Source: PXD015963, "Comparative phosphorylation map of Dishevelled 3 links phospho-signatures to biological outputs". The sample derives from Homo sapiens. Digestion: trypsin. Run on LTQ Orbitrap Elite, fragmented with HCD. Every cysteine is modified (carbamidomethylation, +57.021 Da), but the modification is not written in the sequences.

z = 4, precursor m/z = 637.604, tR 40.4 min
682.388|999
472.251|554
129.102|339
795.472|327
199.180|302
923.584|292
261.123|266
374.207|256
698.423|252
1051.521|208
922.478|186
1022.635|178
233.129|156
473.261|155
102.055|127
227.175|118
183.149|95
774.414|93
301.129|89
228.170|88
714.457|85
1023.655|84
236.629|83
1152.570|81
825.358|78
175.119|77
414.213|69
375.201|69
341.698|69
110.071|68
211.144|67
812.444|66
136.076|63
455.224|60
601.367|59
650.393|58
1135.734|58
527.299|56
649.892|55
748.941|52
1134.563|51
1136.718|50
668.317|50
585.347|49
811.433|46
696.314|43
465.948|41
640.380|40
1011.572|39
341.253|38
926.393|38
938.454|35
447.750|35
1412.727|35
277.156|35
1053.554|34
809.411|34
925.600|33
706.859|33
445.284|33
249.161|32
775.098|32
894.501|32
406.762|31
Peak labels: 175.119 -> y1, 375.201 -> y3, 472.251 -> y4, 236.629 -> y4++, 682.388 -> y6, 341.698 -> y6++, 795.472 -> y7, 1022.635 -> y9, 649.892 -> y11++, 698.423 -> y12++, 465.948 -> y12+++, 748.941 -> y13++, 774.414 -> y20+++, 227.175 -> b2, 527.299 -> b4, 640.380 -> b5, 922.478 -> b8, 1051.521 -> b9, 1152.570 -> b10, 455.224 -> y4-NH3, 1134.563 -> b10-H2O, 199.180 -> a2, 183.149 -> LP-CO internal, 211.144 -> LP internal, 228.170 -> VK internal, 233.129 -> PY-CO internal, 249.161 -> IY-CO internal, 261.123 -> PY internal, 277.156 -> IY internal, 301.129 -> YH internal, 341.253 -> LVK internal, 374.207 -> PYL internal, 414.213 -> IYH internal, 601.367 -> PYLVK internal, 714.457 -> PYLVKL internal, 102.055 -> Imm-E, 110.071 -> Imm-H, 136.076 -> Imm-Y, 650.393 -> y11++ 13C
Putative peptide: IIYHLD[Dehydrated]GQETPYLVKLPLPAER (70%) or IIYHLDGQE[Dehydrated]TPYLVKLPLPAER (15%)
The doubt is over which residue is modified.
Measured neutral mass: 2546.387 Da